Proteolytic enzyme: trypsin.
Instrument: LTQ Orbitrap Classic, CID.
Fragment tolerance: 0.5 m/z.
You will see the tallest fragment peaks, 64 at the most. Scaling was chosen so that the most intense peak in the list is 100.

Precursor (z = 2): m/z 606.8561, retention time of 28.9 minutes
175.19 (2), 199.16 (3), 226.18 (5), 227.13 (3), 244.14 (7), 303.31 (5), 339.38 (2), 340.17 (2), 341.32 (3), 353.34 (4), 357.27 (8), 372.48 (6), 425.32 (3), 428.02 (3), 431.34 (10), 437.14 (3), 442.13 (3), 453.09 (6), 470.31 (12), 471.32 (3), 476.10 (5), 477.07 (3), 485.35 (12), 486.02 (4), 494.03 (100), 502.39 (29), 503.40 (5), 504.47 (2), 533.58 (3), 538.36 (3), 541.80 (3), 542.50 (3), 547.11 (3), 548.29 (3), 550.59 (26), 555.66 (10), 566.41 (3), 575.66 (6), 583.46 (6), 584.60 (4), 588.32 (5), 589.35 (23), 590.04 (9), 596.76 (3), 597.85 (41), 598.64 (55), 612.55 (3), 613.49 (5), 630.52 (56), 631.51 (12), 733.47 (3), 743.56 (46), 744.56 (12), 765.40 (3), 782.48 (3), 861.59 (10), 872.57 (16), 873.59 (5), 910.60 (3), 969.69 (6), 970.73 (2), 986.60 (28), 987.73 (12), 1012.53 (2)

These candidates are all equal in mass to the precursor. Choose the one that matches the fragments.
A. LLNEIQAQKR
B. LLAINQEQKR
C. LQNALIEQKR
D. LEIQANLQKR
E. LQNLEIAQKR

Option A. The counts of b and y ions that match are 18 for A, 9 for B, 7 for C, 9 for D and 11 for E.

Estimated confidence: 99%
Fragment assignments:
y8++ 494.03
y5 630.52
y6 743.56
precursor-H2O++ 597.85
y4 502.39
y8 986.60
y9++ 550.59
y7 872.57
y8 isotope 987.73
y6 isotope 744.56
y4-NH3 485.35
b4 470.31
y5 isotope 631.51
y3 431.34
b5 583.46
y5-NH3 613.49
y7 isotope 873.59
y2 303.31
y4 isotope 503.40
b3 341.32
b8 910.60
b5-NH3 566.41
a2 199.16
b4 isotope 471.32
b7 782.48
b7-NH3 765.40
y1 175.19